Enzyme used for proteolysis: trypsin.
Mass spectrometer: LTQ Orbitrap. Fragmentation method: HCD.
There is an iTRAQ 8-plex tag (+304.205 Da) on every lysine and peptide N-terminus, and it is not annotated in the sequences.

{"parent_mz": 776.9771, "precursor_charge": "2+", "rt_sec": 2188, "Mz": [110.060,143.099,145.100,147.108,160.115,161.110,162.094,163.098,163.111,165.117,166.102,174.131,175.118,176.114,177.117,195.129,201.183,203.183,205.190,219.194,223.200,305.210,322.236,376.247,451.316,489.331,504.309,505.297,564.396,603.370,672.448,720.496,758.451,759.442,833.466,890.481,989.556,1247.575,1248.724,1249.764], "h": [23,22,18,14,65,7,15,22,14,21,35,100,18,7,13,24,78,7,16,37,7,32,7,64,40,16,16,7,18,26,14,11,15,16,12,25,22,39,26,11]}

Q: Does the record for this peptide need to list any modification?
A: Negative.

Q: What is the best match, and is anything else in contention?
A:
#1 ALNTEGVLK [99%]

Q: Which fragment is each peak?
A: 451.316: y1, 564.396: y2, 720.496: y4, 376.247: b1, 489.331: b2, 603.370: b3, 833.466: b5, 890.481: b6, 989.556: b7, 305.210: tag ion

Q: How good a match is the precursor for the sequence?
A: From the calculated m/z, 776.9796, an error of -3.2 ppm follows.

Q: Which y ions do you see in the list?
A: y1, y2 and y4.

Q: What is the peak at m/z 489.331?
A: The ion observed at m/z 489.331 is b2. It represents the first 2 residues (AL), charge 1+.

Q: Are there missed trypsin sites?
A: None.